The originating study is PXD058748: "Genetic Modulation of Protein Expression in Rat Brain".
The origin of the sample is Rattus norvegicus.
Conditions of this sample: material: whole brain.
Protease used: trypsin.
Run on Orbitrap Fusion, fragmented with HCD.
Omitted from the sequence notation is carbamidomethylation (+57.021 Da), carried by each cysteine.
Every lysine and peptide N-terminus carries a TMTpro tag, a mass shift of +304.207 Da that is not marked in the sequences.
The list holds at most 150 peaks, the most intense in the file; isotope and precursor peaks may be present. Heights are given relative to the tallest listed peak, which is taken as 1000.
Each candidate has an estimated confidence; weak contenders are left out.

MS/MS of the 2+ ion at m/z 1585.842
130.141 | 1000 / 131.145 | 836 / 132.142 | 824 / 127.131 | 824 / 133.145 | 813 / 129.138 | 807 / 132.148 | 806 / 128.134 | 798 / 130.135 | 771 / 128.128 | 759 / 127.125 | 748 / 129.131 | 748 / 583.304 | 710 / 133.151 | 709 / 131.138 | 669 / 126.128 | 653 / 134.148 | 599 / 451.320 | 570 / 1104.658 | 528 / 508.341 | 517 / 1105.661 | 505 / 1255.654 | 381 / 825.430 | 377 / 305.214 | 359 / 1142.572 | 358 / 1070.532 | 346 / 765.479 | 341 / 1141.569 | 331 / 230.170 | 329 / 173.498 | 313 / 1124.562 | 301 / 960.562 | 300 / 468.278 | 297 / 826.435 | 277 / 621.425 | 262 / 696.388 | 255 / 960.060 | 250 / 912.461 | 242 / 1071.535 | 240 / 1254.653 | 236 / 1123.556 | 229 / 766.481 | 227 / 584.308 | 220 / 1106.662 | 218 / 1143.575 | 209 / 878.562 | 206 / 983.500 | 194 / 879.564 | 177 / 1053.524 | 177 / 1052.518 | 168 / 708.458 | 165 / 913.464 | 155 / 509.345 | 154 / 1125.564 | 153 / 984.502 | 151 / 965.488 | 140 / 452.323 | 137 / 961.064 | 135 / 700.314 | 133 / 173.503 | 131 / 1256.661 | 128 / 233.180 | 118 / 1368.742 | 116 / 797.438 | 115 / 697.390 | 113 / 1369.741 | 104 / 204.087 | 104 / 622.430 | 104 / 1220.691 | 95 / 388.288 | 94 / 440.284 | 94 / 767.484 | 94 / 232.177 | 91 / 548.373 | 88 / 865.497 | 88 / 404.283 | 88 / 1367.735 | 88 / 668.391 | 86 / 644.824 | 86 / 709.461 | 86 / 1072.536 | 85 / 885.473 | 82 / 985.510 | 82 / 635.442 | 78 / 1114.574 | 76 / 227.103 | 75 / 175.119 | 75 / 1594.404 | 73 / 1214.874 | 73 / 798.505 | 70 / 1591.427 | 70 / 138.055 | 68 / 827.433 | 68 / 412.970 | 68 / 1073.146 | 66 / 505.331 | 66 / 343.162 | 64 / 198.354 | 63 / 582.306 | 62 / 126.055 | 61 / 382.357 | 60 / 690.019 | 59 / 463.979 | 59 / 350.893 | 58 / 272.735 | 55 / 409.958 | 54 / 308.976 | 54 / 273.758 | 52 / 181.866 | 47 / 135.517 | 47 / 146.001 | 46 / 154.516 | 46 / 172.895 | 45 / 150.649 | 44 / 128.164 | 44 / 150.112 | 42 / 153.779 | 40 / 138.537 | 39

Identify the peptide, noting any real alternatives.
YDLESASAILPSSALEDPELGSLGK [fairly confident, 90%]

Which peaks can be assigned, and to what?
126.128 (reporter), 127.125 (reporter), 127.131 (reporter), 128.128 (reporter), 128.134 (reporter), 129.131 (reporter), 129.138 (reporter), 130.135 (reporter), 130.141 (reporter), 131.138 (reporter), 131.145 (reporter), 132.142 (reporter), 132.148 (reporter), 133.145 (reporter), 133.151 (reporter), 134.148 (reporter), 227.103 (int(PE)), 305.214 (cleaved tag), 343.162 (int(PSSA)), 440.284 (a1), 451.320 (y1), 452.323 (y1+i), 468.278 (b1), 508.341 (y2), 509.345 (y2+i), 583.304 (b2), 584.308 (b2+i), 621.425 (y3), 622.430 (y3+i), 668.391 (a3), 696.388 (b3), 697.390 (b3+i), 708.458 (y4), 709.461 (y4+i), 765.479 (y5), 766.481 (y5+i), 767.484 (y5+2i), 797.438 (a4), 825.430 (b4), 826.435 (b4+i), 827.433 (b4+2i), 878.562 (y6), 879.564 (y6+i), 912.461 (b5), 913.464 (b5+i), 965.488 (b6-H2O), 983.500 (b6), 984.502 (b6+i), 985.510 (b6+2i), 1052.518 (b7-H2O), 1053.524 (b7-H2O+i), 1070.532 (b7), 1071.535 (b7+i), 1072.536 (b7+2i), 1104.658 (y8), 1105.661 (y8+i), 1106.662 (y8+2i), 1123.556 (b8-H2O), 1124.562 (b8-H2O+i), 1125.564 (b8-H2O+2i), 1141.569 (b8), 1142.572 (b8+i), 1143.575 (b8+2i), 1254.653 (b9), 1367.735 (b10), 1368.742 (b10+i), 1369.741 (b10+2i)

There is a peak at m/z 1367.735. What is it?
That's b10 at m/z 1367.735, in other words the first 10 residues (YDLESASAIL), charge 1+.

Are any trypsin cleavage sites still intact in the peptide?
Missed sites: 0.

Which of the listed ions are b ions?
b1, b2, b3, b4, b5, b6, b7, b8, b9 and b10.

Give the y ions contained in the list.
y1, y2, y3, y4, y5, y6 and y8.